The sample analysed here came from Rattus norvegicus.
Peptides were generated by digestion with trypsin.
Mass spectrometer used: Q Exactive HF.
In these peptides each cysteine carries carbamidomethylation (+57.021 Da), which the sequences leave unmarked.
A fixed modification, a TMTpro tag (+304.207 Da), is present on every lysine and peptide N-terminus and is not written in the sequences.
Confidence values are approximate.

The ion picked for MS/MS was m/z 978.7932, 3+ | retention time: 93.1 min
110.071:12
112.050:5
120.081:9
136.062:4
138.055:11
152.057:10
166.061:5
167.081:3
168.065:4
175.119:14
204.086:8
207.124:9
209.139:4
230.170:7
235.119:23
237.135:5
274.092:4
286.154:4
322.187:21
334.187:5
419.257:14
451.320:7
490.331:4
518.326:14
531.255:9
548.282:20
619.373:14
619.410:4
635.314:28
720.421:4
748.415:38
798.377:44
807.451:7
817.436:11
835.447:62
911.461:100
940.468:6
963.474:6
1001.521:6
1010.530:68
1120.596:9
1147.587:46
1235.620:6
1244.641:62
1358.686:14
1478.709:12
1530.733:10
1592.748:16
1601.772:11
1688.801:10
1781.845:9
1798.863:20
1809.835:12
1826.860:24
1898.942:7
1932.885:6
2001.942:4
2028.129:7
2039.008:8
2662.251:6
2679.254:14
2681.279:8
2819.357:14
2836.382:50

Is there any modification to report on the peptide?
Yes, it has phosphorylation on S7.

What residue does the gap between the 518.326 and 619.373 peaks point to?
A difference of 101.047 is observed; it matches threonine (T), residue mass 101.048.

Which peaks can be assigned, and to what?
imm(H) 110.071, imm(F) 120.081, y1 175.119, internal-PH-CO 207.124, internal-HV-CO 209.139, internal-PH 235.119, internal-HV 237.135, y2 322.187, internal-PHV 334.187, b1 419.257, a2 490.331, b2 518.326, y4-NH3 531.255, y4 548.282, b3 619.373, y5 635.314, a4 720.421, b4 748.415, y6 798.377, a5 807.451, b5-H2O 817.436, b5 835.447, y7 911.461, b16-H3PO4^2 963.474, b7-H3PO4 1001.521, y8 1010.530, y9 1147.587, b9-H3PO4 1235.620, y10 1244.641, y11 1358.686, b12-H3PO4 1478.709, y13 1530.733, b13-H3PO4 1592.748, y14 1601.772, y15 1688.801, b15-H3PO4 1826.860, y18-H3PO4 2001.942, b17-H3PO4 2039.008, b22-H3PO4 2662.251

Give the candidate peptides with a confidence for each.
- NVTESPS[Phospho]FSAGDNPHVLYSPEFR (confidence 90%)